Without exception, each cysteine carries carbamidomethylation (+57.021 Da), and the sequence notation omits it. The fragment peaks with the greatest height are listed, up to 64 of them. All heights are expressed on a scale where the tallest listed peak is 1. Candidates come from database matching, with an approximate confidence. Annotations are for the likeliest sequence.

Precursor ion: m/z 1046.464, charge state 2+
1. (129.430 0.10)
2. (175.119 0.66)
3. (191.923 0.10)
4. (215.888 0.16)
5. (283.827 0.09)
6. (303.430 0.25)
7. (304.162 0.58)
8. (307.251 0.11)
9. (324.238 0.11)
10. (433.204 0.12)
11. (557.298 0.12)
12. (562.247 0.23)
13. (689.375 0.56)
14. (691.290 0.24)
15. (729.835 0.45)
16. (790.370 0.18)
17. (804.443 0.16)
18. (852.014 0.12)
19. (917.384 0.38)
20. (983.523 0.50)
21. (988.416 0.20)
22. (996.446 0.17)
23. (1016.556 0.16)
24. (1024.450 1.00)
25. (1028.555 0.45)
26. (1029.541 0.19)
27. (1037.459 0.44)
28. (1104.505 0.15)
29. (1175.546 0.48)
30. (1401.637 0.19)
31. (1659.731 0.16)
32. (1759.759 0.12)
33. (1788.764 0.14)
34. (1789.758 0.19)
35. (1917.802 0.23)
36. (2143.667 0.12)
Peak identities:
m/z 175.12: y1
m/z 304.16: y2
m/z 433.20: y3
m/z 562.25: y4
m/z 691.29: y5
m/z 729.84: y11^2+
m/z 790.37: b7
m/z 917.38: y7
m/z 988.42: y8
m/z 1037.46: precursor-18^2+
m/z 1104.51: b9
m/z 1175.55: b10
m/z 1401.64: b12
m/z 1659.73: b14
m/z 1788.76: b15
m/z 1789.76: b15 iso1
m/z 1917.80: b16
Peptide call: TSQTSERQWAPEEEEER
How sure: 99%
Alternative assignments: none close
Monoisotopic mass: 2090.9141 Da; Share of listed intensity explained: 52%; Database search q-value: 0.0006; Residues the ladder does not order: T1-E6, Q8-W9, P11-E12

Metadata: Proteins were proteolysed with trypsin. Which instrument? Q Exactive HF-X.